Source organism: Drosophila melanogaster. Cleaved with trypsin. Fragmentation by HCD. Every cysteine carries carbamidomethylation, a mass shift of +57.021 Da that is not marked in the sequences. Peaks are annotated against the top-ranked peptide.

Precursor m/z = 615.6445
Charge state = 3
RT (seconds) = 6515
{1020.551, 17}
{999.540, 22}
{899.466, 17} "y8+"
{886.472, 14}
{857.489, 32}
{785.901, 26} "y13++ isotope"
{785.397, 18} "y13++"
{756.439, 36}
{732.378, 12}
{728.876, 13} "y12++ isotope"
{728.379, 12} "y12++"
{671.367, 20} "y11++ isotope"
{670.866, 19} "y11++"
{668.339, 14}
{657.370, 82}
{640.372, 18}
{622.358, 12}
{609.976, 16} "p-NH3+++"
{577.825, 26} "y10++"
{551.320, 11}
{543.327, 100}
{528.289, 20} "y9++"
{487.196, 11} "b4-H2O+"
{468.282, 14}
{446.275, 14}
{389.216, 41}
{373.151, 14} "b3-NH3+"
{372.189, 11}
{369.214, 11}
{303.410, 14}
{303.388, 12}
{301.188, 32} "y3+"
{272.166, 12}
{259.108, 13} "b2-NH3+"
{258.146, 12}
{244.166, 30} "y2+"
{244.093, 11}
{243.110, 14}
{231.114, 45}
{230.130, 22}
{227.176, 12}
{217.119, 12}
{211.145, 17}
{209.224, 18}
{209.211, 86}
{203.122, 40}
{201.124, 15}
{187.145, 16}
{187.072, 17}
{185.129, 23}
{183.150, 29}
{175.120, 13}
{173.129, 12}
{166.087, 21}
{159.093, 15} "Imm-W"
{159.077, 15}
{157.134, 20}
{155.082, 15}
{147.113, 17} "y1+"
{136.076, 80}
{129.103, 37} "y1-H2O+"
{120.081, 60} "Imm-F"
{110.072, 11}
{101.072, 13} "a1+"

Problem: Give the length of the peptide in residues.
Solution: Peptide length = 15 residues.

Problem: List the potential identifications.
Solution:
  QFNDWVRPEQMLGPK	99%

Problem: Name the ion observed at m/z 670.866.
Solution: mz=670.866; ion=y11++; description=the last 11 residues (WVRPEQMLGPK), charge 2+